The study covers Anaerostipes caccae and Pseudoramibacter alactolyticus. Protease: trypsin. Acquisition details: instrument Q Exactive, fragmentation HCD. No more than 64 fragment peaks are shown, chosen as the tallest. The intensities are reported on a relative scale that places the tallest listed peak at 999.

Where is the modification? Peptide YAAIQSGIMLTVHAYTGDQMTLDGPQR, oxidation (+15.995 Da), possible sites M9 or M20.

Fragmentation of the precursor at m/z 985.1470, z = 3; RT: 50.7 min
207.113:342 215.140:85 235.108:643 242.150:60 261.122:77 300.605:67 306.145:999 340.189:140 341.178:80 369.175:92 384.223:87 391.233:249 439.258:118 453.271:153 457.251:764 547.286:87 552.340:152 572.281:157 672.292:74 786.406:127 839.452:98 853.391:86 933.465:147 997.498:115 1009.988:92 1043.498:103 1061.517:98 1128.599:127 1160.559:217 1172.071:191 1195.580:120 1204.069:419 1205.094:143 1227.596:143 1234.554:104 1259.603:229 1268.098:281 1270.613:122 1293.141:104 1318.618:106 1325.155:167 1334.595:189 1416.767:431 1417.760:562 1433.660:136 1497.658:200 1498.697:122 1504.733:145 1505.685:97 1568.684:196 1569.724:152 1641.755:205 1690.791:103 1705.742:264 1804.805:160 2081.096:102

With the modification at M20, the peptide reads YAAIQSGIMLTVHAYTGDQM(ox)TLDGPQR. The site that agrees with y13 at 1497.658, y14 at 1568.684 and y15 at 1705.742 is M20 and not M9.

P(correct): 99%
Peak labels: 306.15 [b3] | 457.25 [y4] | 235.11 [b2] | 1204.07 [y22 2+] | 207.11 [a2] | 1268.10 [y23 2+] | 1705.74 [y15] | 1259.60 [y23-NH3 2+] | 1160.56 [y21 2+] | 1641.76 [y15-CH4SO] | 1497.66 [y13] | 1568.68 [y14] | 1172.07 [y22-CH4SO 2+] | 1334.60 [y12] | 1804.81 [y16] | 572.28 [y5] | 1433.66 [y13-CH4SO] | 786.41 [y7] | 997.50 [y9-CH4SO] | 1043.50 [y9-H2O] | 1061.52 [y9] | 1009.99 [y18 2+] | 547.29 [b5] | 384.22 [int. AAIQ] | 853.39 [y15 2+] | 215.14 [int. LT] | 242.15 [int. IQ]